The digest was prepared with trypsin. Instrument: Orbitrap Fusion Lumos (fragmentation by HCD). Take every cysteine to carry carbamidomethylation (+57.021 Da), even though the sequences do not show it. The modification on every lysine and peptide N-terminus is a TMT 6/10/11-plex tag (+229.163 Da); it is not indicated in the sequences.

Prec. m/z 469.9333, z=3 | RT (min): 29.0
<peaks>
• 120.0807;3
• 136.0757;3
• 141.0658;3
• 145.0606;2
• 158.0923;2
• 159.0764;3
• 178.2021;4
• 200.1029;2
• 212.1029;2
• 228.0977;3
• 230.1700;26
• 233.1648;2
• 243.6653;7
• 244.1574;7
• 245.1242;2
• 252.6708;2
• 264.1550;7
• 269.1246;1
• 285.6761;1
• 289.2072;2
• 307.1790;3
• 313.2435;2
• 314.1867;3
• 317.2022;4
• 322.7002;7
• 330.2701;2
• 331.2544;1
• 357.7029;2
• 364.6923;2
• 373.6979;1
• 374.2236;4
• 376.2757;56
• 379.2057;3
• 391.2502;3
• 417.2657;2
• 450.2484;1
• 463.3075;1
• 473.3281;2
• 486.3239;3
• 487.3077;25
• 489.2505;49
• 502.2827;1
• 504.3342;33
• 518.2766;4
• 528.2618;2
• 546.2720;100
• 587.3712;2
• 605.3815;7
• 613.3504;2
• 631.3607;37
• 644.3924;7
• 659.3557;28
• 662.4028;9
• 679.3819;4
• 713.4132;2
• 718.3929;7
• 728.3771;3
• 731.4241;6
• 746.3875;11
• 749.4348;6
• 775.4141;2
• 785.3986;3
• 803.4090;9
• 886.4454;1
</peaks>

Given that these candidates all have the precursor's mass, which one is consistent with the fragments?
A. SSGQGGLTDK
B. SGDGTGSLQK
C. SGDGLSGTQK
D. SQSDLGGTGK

C, namely SGDGLSGTQK. Ion types: b and y; matched: 2 for A, 7 for B, 13 for C and 2 for D.

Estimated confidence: 99%
Peak annotations:
mz,ion
376.2757,y1
504.3342,y2
252.6708,y2++
605.3815,y3
662.4028,y4
749.4348,y5
317.2022,b1
374.2236,b2
489.2505,b3
546.2720,b4
659.3557,b5
746.3875,b6
803.4090,b7
486.3239,y2-H2O
487.3077,y2-NH3
244.1574,y2-NH3++
587.3712,y3-H2O
644.3924,y4-H2O
322.7002,y4-H2O++
731.4241,y5-H2O
528.2618,b4-H2O
728.3771,b6-H2O
785.3986,b7-H2O
886.4454,b8-H2O
289.2072,a1
518.2766,a4
631.3607,a5
718.3929,a6
775.4141,a7
141.0658,int GT-H2O
145.0606,int SG
159.0764,int GT
230.1700,intact tag